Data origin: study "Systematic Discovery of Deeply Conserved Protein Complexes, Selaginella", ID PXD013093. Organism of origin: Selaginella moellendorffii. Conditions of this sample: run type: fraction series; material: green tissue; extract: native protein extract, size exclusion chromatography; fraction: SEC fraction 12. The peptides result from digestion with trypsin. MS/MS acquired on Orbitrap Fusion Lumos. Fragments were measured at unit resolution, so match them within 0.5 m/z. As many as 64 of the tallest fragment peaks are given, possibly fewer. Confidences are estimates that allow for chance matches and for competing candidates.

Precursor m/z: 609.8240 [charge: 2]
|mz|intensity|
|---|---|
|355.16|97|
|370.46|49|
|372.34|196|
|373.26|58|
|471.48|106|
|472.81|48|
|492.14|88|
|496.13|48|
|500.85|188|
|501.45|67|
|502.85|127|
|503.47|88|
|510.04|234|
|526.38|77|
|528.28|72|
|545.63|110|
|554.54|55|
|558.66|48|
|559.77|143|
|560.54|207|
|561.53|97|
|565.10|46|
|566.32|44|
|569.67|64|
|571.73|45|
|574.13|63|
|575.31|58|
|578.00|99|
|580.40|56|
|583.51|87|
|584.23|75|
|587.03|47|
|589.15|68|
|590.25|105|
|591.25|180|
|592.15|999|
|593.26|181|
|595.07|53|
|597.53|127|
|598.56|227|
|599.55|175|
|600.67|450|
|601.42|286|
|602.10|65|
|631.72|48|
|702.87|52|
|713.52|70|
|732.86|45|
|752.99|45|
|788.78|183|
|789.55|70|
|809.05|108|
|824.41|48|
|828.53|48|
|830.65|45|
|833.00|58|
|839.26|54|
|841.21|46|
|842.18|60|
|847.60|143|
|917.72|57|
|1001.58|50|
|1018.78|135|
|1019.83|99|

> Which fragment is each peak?
372.34 [y4], 471.48 [y5], 917.72 [y9], 1018.78 [y10], 510.04 [y10 2+], 560.54 [y11 2+], 847.60 [b8], 600.67 [precursor-H2O 2+], 373.26 [y4 13C], 1019.83 [y10 13C]

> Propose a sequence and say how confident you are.
VTTGEM[Oxidation]LVGPAK
How sure: 0.99

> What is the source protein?
ATP-binding cassette transporter (SmABCG26, D8RL86), residues 331 to 342 (not unique: other genes encoding it, 15).

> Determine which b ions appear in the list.
b8.